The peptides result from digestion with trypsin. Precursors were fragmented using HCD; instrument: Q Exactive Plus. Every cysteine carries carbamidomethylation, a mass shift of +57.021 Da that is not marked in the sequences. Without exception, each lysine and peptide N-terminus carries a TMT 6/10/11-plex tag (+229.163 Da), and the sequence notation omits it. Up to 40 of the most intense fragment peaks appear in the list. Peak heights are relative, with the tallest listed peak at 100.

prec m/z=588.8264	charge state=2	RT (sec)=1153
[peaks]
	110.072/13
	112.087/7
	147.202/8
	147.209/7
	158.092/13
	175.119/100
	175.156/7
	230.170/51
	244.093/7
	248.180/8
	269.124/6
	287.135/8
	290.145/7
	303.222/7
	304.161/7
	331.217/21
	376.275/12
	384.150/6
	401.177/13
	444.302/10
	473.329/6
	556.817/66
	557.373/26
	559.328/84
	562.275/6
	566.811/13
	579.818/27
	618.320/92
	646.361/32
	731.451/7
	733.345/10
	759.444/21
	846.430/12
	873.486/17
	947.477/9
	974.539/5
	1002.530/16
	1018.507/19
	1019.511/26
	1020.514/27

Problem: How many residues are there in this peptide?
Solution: It contains 8 residues.

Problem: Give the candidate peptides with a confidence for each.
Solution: TLDSINER
Chance of being right: 0.99

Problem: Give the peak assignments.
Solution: 112.087 Imm-R-NH3 | 158.092 y1-NH3 | 175.119 y1 | 230.170 tag ion | 244.093 NE internal | 287.135 y2-NH3 | 303.222 a1 | 304.161 y2 | 331.217 b1 | 401.177 y3-NH3 | 444.302 b2 | 559.328 b3 | 579.818 p-H2O^2+ | 618.320 y5 | 646.361 b4 | 731.451 a5 | 733.345 y6 | 759.444 b5 | 846.430 y7 | 873.486 b6 | 974.539 a7 | 1002.530 b7

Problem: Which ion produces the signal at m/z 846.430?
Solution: m/z 846.430 is labelled y7, which refers to the last 7 residues (LDSINER), charge 1+.

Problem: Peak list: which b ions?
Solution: b1, b2, b3, b4, b5, b6 and b7.